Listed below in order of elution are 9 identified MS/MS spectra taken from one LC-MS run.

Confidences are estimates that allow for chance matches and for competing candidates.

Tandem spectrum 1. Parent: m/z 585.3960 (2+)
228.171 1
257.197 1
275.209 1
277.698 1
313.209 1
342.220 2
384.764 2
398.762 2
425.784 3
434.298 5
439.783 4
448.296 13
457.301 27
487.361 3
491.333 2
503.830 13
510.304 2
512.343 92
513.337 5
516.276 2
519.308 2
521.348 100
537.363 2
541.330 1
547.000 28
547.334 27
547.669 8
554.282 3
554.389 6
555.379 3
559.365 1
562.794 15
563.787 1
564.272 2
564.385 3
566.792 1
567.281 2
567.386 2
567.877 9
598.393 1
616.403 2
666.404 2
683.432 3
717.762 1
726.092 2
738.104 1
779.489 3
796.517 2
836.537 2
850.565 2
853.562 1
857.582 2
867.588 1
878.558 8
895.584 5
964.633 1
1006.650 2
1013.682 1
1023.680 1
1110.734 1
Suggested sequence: RRIKEIVKK [confident, 99%]
Mass error: +0.5 ppm; Bonds covered: 7 of 8
Annotated peaks:
228.171 1 none
257.197 1 y2-H2O
275.209 1 y2
277.698 1 b4++
313.209 1 b2
342.220 2 b5++
384.764 2 none
398.762 2 b6++
425.784 3 none
434.298 5 none
439.783 4 b7-NH3++
448.296 13 b7++
457.301 27 none
487.361 3 y4
491.333 2 none
503.830 13 b8-NH3++
510.304 2 none
512.343 92 b8++
513.337 5 none
516.276 2 none
519.308 2 none
521.348 100 none
537.363 2 b4-NH3
541.330 1 none
547.000 28 none
547.334 27 none
547.669 8 none
554.282 3 none
554.389 6 b4
555.379 3 none
559.365 1 none
562.794 15 none
563.787 1 none
564.272 2 none
564.385 3 none
566.792 1 none
567.281 2 none
567.386 2 none
567.877 9 none
598.393 1 y5-H2O
616.403 2 y5
666.404 2 b5-NH3
683.432 3 b5
717.762 1 none
726.092 2 none
738.104 1 none
779.489 3 b6-NH3
796.517 2 b6
836.537 2 none
850.565 2 none
853.562 1 none
857.582 2 y7
867.588 1 a7
878.558 8 b7-NH3
895.584 5 b7
964.633 1 none
1006.650 2 b8-NH3
1013.682 1 y8
1023.680 1 b8
1110.734 1 none

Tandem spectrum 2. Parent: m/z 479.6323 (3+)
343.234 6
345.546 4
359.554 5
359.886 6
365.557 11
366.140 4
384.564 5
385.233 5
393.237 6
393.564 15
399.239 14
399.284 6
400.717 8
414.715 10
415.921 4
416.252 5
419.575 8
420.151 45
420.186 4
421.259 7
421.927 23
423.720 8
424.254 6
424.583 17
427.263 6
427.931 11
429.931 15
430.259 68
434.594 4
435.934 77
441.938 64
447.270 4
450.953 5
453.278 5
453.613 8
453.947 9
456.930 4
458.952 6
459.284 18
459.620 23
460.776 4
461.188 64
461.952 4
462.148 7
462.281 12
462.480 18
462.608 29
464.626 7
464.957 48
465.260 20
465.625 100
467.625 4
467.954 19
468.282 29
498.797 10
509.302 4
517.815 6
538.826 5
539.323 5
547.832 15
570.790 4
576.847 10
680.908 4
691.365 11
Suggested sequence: KRRHWRRTKL [probable, 90%]
Mass error: +0.1 ppm; Bonds covered: 4 of 9
Annotated peaks:
343.234 6 y3-H2O
345.546 4 none
359.554 5 none
359.886 6 none
365.557 11 none
366.140 4 none
384.564 5 none
385.233 5 none
393.237 6 none
393.564 15 none
399.239 14 none
399.284 6 none
400.717 8 none
414.715 10 none
415.921 4 none
416.252 5 none
419.575 8 none
420.151 45 none
420.186 4 none
421.259 7 y6-H2O++
421.927 23 none
423.720 8 none
424.254 6 none
424.583 17 none
427.263 6 none
427.931 11 none
429.931 15 none
430.259 68 none
434.594 4 none
435.934 77 none
441.938 64 none
447.270 4 none
450.953 5 none
453.278 5 none
453.613 8 none
453.947 9 none
456.930 4 none
458.952 6 none
459.284 18 none
459.620 23 none
460.776 4 b6++
461.188 64 none
461.952 4 none
462.148 7 none
462.281 12 none
462.480 18 none
462.608 29 none
464.626 7 none
464.957 48 none
465.260 20 none
465.625 100 none
467.625 4 none
467.954 19 none
468.282 29 none
498.797 10 y7++
509.302 4 none
517.815 6 none
538.826 5 b7++
539.323 5 b7++ isotope
547.832 15 none
570.790 4 none
576.847 10 y8++
680.908 4 none
691.365 11 none

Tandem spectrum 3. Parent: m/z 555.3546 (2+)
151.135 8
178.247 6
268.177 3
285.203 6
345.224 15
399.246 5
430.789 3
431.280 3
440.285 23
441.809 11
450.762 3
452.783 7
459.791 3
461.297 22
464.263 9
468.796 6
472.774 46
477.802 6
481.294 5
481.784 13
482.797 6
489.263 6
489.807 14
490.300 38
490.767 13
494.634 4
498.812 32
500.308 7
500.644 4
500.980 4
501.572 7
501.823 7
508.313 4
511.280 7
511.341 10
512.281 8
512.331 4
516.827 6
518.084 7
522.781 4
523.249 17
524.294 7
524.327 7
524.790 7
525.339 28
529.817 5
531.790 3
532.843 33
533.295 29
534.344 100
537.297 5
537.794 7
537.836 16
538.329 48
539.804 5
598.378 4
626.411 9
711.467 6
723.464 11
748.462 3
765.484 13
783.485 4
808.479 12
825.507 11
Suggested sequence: KRNLPRRGL [confident, 99%]
Mass error: +0.5 ppm; Bonds covered: 6 of 8
Annotated peaks:
151.135 8 none
178.247 6 none
268.177 3 b2-NH3
285.203 6 b2
345.224 15 y3
399.246 5 b3
430.789 3 none
431.280 3 none
440.285 23 none
441.809 11 none
450.762 3 none
452.783 7 b7-NH3++
459.791 3 none
461.297 22 b7++
464.263 9 none
468.796 6 none
472.774 46 none
477.802 6 none
481.294 5 b8-NH3++
481.784 13 none
482.797 6 y8-NH3++
489.263 6 none
489.807 14 b8++
490.300 38 none
490.767 13 none
494.634 4 none
498.812 32 none
500.308 7 none
500.644 4 none
500.980 4 none
501.572 7 none
501.823 7 none
508.313 4 none
511.280 7 none
511.341 10 none
512.281 8 none
512.331 4 b4
516.827 6 none
518.084 7 none
522.781 4 none
523.249 17 none
524.294 7 none
524.327 7 none
524.790 7 none
525.339 28 none
529.817 5 none
531.790 3 none
532.843 33 none
533.295 29 none
534.344 100 none
537.297 5 none
537.794 7 none
537.836 16 none
538.329 48 none
539.804 5 none
598.378 4 y5
626.411 9 none
711.467 6 y6
723.464 11 none
748.462 3 b6-NH3
765.484 13 b6
783.485 4 none
808.479 12 y7-NH3
825.507 11 y7

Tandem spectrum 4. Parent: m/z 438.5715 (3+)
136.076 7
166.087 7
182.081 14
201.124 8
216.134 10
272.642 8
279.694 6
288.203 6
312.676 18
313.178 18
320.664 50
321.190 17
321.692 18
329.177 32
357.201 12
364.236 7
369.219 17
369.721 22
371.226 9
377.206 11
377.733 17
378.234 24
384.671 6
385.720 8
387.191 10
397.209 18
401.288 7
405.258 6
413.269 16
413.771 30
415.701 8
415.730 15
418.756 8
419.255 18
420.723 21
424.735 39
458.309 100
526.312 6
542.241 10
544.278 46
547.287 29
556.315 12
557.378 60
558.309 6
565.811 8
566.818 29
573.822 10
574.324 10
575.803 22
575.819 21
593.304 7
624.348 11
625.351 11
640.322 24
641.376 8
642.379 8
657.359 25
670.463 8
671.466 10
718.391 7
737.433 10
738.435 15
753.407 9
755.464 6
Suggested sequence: KRWADIFSKY [confident, 99%]
Mass error: -0.1 ppm; Bonds covered: 5 of 9
Annotated peaks:
136.076 7 immonium Y
166.087 7 none
182.081 14 y1
201.124 8 none
216.134 10 none
272.642 8 y4++
279.694 6 none
288.203 6 none
312.676 18 none
313.178 18 none
320.664 50 b5-NH3++
321.190 17 none
321.692 18 none
329.177 32 b5++
357.201 12 none
364.236 7 none
369.219 17 none
369.721 22 none
371.226 9 none
377.206 11 b6-NH3++
377.733 17 none
378.234 24 none
384.671 6 none
385.720 8 b6++
387.191 10 none
397.209 18 y3
401.288 7 none
405.258 6 none
413.269 16 none
413.771 30 none
415.701 8 none
415.730 15 none
418.756 8 none
419.255 18 none
420.723 21 none
424.735 39 none
458.309 100 none
526.312 6 none
542.241 10 none
544.278 46 y4
547.287 29 none
556.315 12 none
557.378 60 none
558.309 6 b9-NH3++
565.811 8 none
566.818 29 b9++
573.822 10 none
574.324 10 none
575.803 22 none
575.819 21 none
593.304 7 y9++
624.348 11 none
625.351 11 none
640.322 24 b5-NH3
641.376 8 none
642.379 8 none
657.359 25 prec++
670.463 8 none
671.466 10 none
718.391 7 none
737.433 10 none
738.435 15 none
753.407 9 b6-NH3
755.464 6 none
Likely also present: KRIQDIVGILR (3+), giving 288.20 = y2; 401.29 = y3; 458.31 = y4; 557.38 = y5; 641.38 = b5; 670.46 = y6

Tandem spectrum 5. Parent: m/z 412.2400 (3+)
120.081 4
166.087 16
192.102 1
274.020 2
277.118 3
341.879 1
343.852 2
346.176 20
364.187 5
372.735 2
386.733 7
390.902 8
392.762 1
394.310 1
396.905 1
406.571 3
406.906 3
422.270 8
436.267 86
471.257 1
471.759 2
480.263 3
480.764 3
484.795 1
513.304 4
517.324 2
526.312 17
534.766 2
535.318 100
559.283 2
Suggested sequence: RRFVNVVPTF [probable, 90%]
Mass error: -0.0 ppm; Bonds covered: 4 of 9
Annotated peaks:
120.081 4 immonium F
166.087 16 y1
192.102 1 none
274.020 2 none
277.118 3 none
341.879 1 none
343.852 2 none
346.176 20 y3-H2O
364.187 5 y3
372.735 2 none
386.733 7 b6++
390.902 8 none
392.762 1 none
394.310 1 none
396.905 1 none
406.571 3 none
406.906 3 none
422.270 8 none
436.267 86 b7++
471.257 1 none
471.759 2 none
480.263 3 none
480.764 3 none
484.795 1 b8++
513.304 4 none
517.324 2 none
526.312 17 b9-H2O++
534.766 2 none
535.318 100 b9++
559.283 2 none

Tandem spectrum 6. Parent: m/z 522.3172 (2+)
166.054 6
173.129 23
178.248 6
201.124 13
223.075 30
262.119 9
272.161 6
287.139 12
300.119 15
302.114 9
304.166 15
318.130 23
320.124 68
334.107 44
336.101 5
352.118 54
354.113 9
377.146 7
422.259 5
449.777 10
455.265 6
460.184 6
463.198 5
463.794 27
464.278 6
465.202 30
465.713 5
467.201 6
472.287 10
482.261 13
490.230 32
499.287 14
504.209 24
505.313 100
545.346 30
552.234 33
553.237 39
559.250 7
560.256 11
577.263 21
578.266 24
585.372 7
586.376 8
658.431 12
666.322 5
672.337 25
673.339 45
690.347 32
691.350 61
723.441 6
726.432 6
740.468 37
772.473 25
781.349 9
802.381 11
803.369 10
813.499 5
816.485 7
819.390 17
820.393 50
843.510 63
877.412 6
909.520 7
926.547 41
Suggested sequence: SLANIKIWV [confident, 99%]
Mass error: +2.2 ppm; Bonds covered: 6 of 8
Annotated peaks:
166.054 6 none
173.129 23 a2
178.248 6 none
201.124 13 b2
223.075 30 none
262.119 9 none
272.161 6 b3
287.139 12 none
300.119 15 none
302.114 9 none
304.166 15 y2
318.130 23 none
320.124 68 none
334.107 44 none
336.101 5 none
352.118 54 none
354.113 9 none
377.146 7 none
422.259 5 y7++
449.777 10 none
455.265 6 b8-NH3++
460.184 6 none
463.198 5 none
463.794 27 none
464.278 6 none
465.202 30 none
465.713 5 none
467.201 6 none
472.287 10 none
482.261 13 b5-NH3
490.230 32 none
499.287 14 b5
504.209 24 none
505.313 100 none
545.346 30 y4
552.234 33 none
553.237 39 none
559.250 7 none
560.256 11 none
577.263 21 none
578.266 24 none
585.372 7 none
586.376 8 none
658.431 12 y5
666.322 5 none
672.337 25 none
673.339 45 none
690.347 32 none
691.350 61 none
723.441 6 b7-NH3
726.432 6 none
740.468 37 b7
772.473 25 y6
781.349 9 none
802.381 11 none
803.369 10 none
813.499 5 none
816.485 7 none
819.390 17 none
820.393 50 none
843.510 63 y7
877.412 6 none
909.520 7 b8-NH3
926.547 41 b8
Likely also present: NFDLSIEGM(+15.99) (2+), giving 166.05 = y1; 223.08 = y2; 262.12 = b2; 352.12 = y3; 377.15 = b3; 465.20 = y4; 490.23 = b4; 552.23 = y5; 577.26 = b5; 690.35 = b6; 819.39 = b7

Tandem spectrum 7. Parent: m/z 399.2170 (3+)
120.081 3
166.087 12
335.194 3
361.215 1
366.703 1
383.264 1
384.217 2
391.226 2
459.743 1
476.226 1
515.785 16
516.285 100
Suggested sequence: GRFDVRWIF [probable, 90%]
Mass error: -0.5 ppm; Bonds covered: 2 of 8
Annotated peaks:
120.081 3 immonium F
166.087 12 y1
335.194 3 none
361.215 1 none
366.703 1 none
383.264 1 none
384.217 2 none
391.226 2 none
459.743 1 none
476.226 1 b4
515.785 16 b8++
516.285 100 none

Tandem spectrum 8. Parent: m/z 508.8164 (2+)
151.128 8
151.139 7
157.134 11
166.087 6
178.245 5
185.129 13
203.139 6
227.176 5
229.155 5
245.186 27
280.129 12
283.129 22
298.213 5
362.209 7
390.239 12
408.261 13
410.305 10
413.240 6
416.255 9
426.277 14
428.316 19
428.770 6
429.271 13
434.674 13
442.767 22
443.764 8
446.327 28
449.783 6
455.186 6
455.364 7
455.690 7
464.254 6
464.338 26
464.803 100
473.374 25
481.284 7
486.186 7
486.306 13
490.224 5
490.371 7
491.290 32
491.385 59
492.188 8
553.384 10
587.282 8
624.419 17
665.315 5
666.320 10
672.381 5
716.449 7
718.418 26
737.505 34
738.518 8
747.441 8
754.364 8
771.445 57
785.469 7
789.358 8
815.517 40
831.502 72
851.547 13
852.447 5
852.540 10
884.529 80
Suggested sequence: IRLGLALNF [probable, 90%]
Mass error: +0.4 ppm; Bonds covered: 5 of 8
Annotated peaks:
151.128 8 none
151.139 7 none
157.134 11 none
166.087 6 y1
178.245 5 none
185.129 13 none
203.139 6 none
227.176 5 none
229.155 5 none
245.186 27 none
280.129 12 y2
283.129 22 none
298.213 5 none
362.209 7 none
390.239 12 none
408.261 13 none
410.305 10 none
413.240 6 none
416.255 9 none
426.277 14 b8++
428.316 19 none
428.770 6 none
429.271 13 none
434.674 13 none
442.767 22 none
443.764 8 y8-NH3++
446.327 28 none
449.783 6 none
455.186 6 none
455.364 7 none
455.690 7 none
464.254 6 y4
464.338 26 none
464.803 100 none
473.374 25 none
481.284 7 none
486.186 7 none
486.306 13 none
490.224 5 none
490.371 7 none
491.290 32 none
491.385 59 none
492.188 8 none
553.384 10 b5
587.282 8 none
624.419 17 b6
665.315 5 none
666.320 10 none
672.381 5 none
716.449 7 none
718.418 26 none
737.505 34 b7
738.518 8 none
747.441 8 y7
754.364 8 none
771.445 57 none
785.469 7 none
789.358 8 none
815.517 40 none
831.502 72 none
851.547 13 b8
852.447 5 none
852.540 10 none
884.529 80 none
Likely also present: ALLDKMVLL (2+), giving 185.13 = b2; 245.19 = y2; 298.21 = b3; 413.24 = b4; 718.42 = y6; 771.45 = b7; 831.50 = y7; 884.53 = b8

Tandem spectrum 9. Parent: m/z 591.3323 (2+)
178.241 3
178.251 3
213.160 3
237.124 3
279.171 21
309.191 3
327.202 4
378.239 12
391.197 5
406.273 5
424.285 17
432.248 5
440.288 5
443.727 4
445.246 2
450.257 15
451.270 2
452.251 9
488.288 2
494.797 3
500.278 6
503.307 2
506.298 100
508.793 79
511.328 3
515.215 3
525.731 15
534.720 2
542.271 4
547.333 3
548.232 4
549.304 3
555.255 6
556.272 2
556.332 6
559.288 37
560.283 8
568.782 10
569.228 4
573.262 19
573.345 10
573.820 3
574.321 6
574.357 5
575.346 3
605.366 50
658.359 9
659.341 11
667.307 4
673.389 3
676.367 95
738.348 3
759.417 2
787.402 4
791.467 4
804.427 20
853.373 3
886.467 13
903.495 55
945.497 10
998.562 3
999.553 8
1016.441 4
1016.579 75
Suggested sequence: YLNSVVQVLF [confident, 99%]
Mass error: +0.7 ppm; Bonds covered: 6 of 9
Annotated peaks:
178.241 3 none
178.251 3 none
213.160 3 VL internal
237.124 3 none
279.171 21 y2
309.191 3 none
327.202 4 VVQ internal
378.239 12 y3
391.197 5 b3
406.273 5 none
424.285 17 none
432.248 5 none
440.288 5 VQVL internal
443.727 4 none
445.246 2 none
450.257 15 none
451.270 2 none
452.251 9 none
488.288 2 y4-H2O
494.797 3 none
500.278 6 none
503.307 2 none
506.298 100 y4
508.793 79 none
511.328 3 none
515.215 3 none
525.731 15 none
534.720 2 none
542.271 4 none
547.333 3 none
548.232 4 none
549.304 3 none
555.255 6 none
556.272 2 none
556.332 6 none
559.288 37 b5-H2O
560.283 8 none
568.782 10 none
569.228 4 none
573.262 19 none
573.345 10 none
573.820 3 none
574.321 6 none
574.357 5 none
575.346 3 none
605.366 50 y5
658.359 9 b6-H2O
659.341 11 b6-NH3
667.307 4 none
673.389 3 none
676.367 95 b6
738.348 3 none
759.417 2 none
787.402 4 b7-NH3
791.467 4 y7
804.427 20 b7
853.373 3 none
886.467 13 b8-NH3
903.495 55 b8
945.497 10 none
998.562 3 b9-H2O
999.553 8 b9-NH3
1016.441 4 none
1016.579 75 b9

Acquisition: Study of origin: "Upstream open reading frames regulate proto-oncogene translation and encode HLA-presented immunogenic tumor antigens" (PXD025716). Sample source (organism): Homo sapiens. Sample details: material: CD34-enriched hematopoietic progenitor cells from mobilized blood; clinical group: benign (no hematological malignancy); extract: HLA class I peptides (W6/32 immunoaffinity); method: nano-LC-MS/MS, Orbitrap Fusion Lumos, CID, positive. Proteolytic digestion was not part of the sample preparation. Fragmentation by CID.